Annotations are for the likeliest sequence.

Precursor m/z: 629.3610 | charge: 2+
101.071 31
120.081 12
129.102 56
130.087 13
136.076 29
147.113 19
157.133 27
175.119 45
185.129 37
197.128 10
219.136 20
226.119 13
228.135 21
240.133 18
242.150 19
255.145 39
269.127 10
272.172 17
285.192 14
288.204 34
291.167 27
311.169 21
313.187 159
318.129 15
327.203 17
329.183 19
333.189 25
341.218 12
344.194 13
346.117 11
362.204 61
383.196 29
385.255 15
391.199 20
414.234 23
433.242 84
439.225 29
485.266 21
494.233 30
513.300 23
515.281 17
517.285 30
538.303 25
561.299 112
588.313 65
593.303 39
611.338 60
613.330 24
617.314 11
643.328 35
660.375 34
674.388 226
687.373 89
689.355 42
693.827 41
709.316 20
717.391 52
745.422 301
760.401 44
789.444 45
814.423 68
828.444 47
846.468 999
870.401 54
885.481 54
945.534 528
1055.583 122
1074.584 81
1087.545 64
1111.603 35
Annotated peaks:
- 846.468: y9+
- 945.534: y10+
- 745.422: y8+
- 674.388: y7+
- 313.187: b3+
- 1055.583: y11-H2O+
- 561.299: y6+
- 433.242: y5+
- 362.204: y4+
- 129.102: y1-H2O+
- 185.129: b2+
- 1111.603: b12+
- 101.071: immonium Q
- 157.133: a2+
- 291.167: y3+
- 414.234: int(TALQ)
- 513.300: b5+
- 228.135: int(QV)
- 329.183: y7-NH3++
- 242.150: int(LQ)
- 147.113: y1+
- 285.192: a3+
- 130.087: y1-NH3+
- 344.194: y4-H2O+
Sequences that fit:
1) IAQVTALQAAGSK | confident, 99%
Molecular formula: C54H96N16O18
Calculated monoisotopic mass: 1256.7089 Da
Mass error: -1.1 ppm
Intensity explained: 66%
Backbone bonds with an ion: 10 of 12
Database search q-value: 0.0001
Protein: valine--tRNA ligase (CHLRE_07g350500v5, A0A2K3DL88)
Residues: 962-974
Species: Chlamydomonas reinhardtii
Measured neutral mass: 1256.707 Da
Order taken from the database: I1-A2, G11-S12

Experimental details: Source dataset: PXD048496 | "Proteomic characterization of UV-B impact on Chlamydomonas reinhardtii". The sample material stems from Chlamydomonas reinhardtii. The study examines how UV-B exposure changes the proteome of the green alga Chlamydomonas reinhardtii, with attention to photoprotection and light-harvesting complex proteins. Cells were exposed to UV-B or kept under a UV-B-blocking filter, both under dim white light, for 16 h, in three biological replicates each. The sample: material: cells, membrane-enriched pellet; treatment: control (UV-B blocked); time: 16 h; medium: High Salt Medium. enzyme=trypsin. The experiment used Q Exactive HF as its mass spectrometer.